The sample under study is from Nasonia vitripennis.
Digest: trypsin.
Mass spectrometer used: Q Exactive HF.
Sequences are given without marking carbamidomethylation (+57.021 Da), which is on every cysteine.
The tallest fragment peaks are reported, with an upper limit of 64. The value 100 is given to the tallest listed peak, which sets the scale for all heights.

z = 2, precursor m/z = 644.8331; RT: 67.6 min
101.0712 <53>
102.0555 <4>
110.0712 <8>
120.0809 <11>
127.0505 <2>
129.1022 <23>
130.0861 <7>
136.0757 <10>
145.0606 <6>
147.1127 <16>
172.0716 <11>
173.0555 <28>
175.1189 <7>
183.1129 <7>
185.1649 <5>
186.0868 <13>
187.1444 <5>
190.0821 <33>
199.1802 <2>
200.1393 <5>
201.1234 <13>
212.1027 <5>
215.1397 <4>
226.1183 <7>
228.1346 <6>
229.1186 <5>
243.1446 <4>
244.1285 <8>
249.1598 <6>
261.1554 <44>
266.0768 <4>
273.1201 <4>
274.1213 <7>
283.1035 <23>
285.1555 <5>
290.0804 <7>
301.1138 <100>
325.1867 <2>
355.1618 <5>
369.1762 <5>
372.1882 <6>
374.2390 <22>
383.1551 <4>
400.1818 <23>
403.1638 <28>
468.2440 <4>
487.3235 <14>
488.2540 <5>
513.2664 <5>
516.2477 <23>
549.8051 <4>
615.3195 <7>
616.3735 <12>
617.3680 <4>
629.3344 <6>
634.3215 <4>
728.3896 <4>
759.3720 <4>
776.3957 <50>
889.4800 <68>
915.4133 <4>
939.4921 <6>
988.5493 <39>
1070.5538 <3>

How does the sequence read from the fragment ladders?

Precursor (2+) at m/z 644.8331: neutral mass 1287.652 Da.

The y ions, taken from the C-terminus, build up from water plus a proton (19.018):
y1 147.1127: +128.0949 = K
y2 261.1554: +114.0427 = N
y3 374.2390: +113.0836 = L/I
y4 487.3235: +113.0845 = L/I
y6 776.3957: +289.0722 = a gap consistent with C(+57.02) + E
y7 889.4800: +113.0843 = L/I
y8 988.5493: +99.0693 = V
Difference between MH+ and the last y ion: 300.11 = a gap consistent with H + Y, or N + W

Reading from the N-terminal end, the b series starts at a proton (1.007):
b2 173.0555: +172.0482 = a gap consistent with D + G
b3 301.1138: +128.0583 = Q
b4 400.1818: +99.0680 = V
b5 513.2664: +113.0846 = L/I

Result: [172.0482]QVL[289.0722]LLNK, incomplete where a mass is shown. I and L are not distinguished.

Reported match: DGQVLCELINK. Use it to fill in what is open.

DG accounts for the 172.0482 gap (calc. 172.048).
C[+57.0215]E accounts for the 289.0722 gap (calc. 289.073).
Calculated mass 1287.649 Da; observed 1287.652 Da.

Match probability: 99%
Fragment assignments: 301.11 = b3; 889.48 = y7; 101.07 = Imm-Q; 776.40 = y6; 261.16 = y2; 988.55 = y8; 173.06 = b2; 403.16 = internal LCE; 400.18 = b4; 516.25 = internal LCEL; 283.10 = b3-H2O; 129.10 = y1-H2O; 374.24 = y3; 147.11 = y1; 487.32 = y4; 186.09 = internal GQ; 244.13 = y2-NH3; 290.08 = internal CE; 274.12 = internal LC; 130.09 = y1-NH3; 228.13 = internal QV; 372.19 = a4; 145.06 = a2; 513.27 = b5; 200.14 = internal QV-CO; 285.16 = internal GQV; 273.12 = a3; 243.14 = y2-H2O; 102.06 = Imm-E; 759.37 = y6-NH3; 549.81 = y9-H2O++; 383.16 = b4-NH3